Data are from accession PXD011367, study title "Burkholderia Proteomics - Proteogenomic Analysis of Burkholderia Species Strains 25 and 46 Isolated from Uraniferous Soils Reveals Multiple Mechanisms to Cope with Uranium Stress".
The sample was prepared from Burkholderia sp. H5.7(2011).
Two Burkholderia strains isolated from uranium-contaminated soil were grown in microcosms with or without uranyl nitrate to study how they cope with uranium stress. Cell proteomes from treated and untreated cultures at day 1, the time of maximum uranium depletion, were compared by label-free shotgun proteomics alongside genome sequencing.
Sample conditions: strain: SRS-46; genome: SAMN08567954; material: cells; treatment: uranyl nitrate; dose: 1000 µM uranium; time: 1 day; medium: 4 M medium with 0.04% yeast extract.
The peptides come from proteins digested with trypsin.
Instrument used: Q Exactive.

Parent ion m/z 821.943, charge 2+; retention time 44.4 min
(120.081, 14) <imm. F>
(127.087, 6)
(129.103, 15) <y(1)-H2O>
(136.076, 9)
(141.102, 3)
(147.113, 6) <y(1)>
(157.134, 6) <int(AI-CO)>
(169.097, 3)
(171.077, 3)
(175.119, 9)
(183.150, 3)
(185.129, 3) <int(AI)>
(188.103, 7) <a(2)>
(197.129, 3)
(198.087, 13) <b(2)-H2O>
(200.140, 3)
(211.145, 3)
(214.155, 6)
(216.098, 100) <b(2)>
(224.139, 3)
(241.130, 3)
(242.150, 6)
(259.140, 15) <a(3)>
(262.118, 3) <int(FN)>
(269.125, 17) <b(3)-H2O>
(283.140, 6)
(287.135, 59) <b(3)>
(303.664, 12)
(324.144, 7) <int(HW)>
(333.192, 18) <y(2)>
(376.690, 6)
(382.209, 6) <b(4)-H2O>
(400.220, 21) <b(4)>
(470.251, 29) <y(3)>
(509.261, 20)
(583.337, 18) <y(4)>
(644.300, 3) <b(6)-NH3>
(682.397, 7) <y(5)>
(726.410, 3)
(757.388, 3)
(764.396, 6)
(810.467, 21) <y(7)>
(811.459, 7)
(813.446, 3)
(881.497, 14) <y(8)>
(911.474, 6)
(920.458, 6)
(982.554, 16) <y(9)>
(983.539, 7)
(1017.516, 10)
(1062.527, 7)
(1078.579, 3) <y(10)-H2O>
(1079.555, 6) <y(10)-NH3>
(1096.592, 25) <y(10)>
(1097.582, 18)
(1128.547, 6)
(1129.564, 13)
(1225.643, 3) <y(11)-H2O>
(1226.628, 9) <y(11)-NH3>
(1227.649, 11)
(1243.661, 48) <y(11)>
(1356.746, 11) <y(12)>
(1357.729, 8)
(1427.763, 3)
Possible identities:
1) NTAIFNTAGAVLHWK, probability 0.99
Modified residues: none | Molecular formula: C76H115N21O20 | Calculated mass: 1641.8627 Da | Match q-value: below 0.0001 | Neutral mass: 1641.871 Da | Residues whose order the peaks leave open: N1-T2, G9-A10